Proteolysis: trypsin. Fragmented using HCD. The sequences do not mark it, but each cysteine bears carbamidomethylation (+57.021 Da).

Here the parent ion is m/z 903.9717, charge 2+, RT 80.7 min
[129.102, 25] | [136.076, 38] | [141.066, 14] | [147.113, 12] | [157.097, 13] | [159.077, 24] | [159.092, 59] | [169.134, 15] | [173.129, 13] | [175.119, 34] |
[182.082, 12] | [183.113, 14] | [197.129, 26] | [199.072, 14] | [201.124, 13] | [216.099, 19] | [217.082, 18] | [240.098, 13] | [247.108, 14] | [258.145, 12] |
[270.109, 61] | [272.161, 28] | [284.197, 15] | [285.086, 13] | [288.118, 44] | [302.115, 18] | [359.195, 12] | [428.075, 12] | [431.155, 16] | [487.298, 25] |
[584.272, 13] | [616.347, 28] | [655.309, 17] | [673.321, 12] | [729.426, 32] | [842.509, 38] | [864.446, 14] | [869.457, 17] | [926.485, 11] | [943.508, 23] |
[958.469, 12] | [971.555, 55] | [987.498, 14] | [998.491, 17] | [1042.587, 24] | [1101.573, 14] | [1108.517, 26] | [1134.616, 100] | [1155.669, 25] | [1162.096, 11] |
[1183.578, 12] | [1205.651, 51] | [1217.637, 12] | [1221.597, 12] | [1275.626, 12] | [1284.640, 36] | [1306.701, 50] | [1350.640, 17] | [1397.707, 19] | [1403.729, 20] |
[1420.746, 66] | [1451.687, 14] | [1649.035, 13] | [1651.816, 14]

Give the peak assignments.
175.119 is y1; 487.298 is y4; 616.347 is y5; 729.426 is y6; 842.509 is y7; 971.555 is y8; 1134.616 is y9; 1205.651 is y10; 1306.701 is y11; 1420.746 is y12; 159.077 is b2; 288.118 is b3; 673.321 is b7; 1403.729 is y12-NH3; 141.066 is b2-H2O; 270.109 is b3-H2O; 584.272 is b6-H2O; 655.309 is b7-H2O; 199.072 is internal SE-H2O; 216.099 is internal NT; 217.082 is internal SE; 136.076 is imm(Y)

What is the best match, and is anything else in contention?
ASEVNTAYEIIEQLAR
Certainty: 99%

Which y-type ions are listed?
y1, y4, y5, y6, y7, y8, y9, y10, y11 and y12.

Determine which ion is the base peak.
The m/z 1134.616 peak is y9, meaning the last 9 residues (YEIIEQLAR), charge 1+.

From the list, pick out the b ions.
b2, b3 and b7.